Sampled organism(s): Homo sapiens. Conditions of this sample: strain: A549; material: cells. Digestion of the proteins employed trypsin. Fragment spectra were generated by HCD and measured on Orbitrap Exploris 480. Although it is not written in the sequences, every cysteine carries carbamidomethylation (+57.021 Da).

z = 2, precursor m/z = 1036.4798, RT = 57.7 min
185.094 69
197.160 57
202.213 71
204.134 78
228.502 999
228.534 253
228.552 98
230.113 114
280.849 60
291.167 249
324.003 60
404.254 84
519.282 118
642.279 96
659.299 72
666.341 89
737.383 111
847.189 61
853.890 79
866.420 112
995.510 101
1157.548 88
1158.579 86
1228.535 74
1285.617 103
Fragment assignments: none made
Plausible peptides: unassigned
Measured neutral mass: 2070.945 Da